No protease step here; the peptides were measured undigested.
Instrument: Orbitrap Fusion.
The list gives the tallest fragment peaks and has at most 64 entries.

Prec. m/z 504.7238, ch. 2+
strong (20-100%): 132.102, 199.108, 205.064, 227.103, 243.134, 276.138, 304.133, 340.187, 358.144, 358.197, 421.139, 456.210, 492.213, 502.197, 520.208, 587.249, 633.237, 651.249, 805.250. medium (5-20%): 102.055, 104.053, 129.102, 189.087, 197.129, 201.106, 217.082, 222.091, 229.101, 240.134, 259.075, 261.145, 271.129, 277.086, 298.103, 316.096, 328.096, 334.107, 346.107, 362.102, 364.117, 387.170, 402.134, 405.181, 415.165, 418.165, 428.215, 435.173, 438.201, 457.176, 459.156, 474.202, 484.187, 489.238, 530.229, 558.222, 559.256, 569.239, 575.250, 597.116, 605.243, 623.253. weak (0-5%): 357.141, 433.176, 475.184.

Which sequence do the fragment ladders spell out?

The precursor at m/z 504.7238 with charge 2+ has a neutral mass of 1007.433 Da.

y ladder, read from the C-terminal end, beginning with water plus a proton (19.018):
y1 132.102: +113.084 = L/I
y2 261.145: +129.043 = E
y3 358.197: +97.052 = P
y4 489.238: +131.041 = M
Step from the last y ion to MH+: 519.20 = an unresolved gap

The b series is read from the N-terminus and starts from a proton (1.007):
b2 217.082: +216.075 = maybe C + L/I, or D + T, or E + S; order not shown
b3 364.117: +147.035 = M(+15.99)
b4 421.139: +57.022 = G
b5 520.208: +99.069 = V
b6 651.249: +131.041 = M
Gap from the last b ion to MH+ - H2O: 339.18 = an unresolved gap

Result: [gap 216.075]M[Oxidation]GVMPEL, incomplete where a mass is shown. I and L are not distinguished.

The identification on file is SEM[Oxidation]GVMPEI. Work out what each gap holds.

216.075: SE, 216.075 by calculation
Its calculated mass is 1007.430 Da, and the precursor gives 1007.433.

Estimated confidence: 0.99
Peak assignments: {"y1": 132.102, "y2": 261.145, "y3": 358.197, "y4": 489.238, "b2": 217.082, "b3": 364.117, "b4": 421.139, "b5": 520.208, "b6": 651.249, "y2-H2O": 243.134, "y3-H2O": 340.187, "b3-H2O": 346.107, "b4-CH4SO": 357.141, "b5-CH4SO": 456.210, "b5-H2O": 502.197, "b6-CH4SO": 587.249, "b6-H2O": 633.237, "a2": 189.087, "a5": 492.213, "a6": 623.253, "int M[Oxidation]GV": 304.133, "int EM[Oxidation]G-H2O": 316.096, "int EM[Oxidation]G": 334.107, "int MPE": 358.144, "int EM[Oxidation]GV": 433.176, "int M[Oxidation]GVM": 435.173, "imm(E)": 102.055, "imm(M)": 104.053}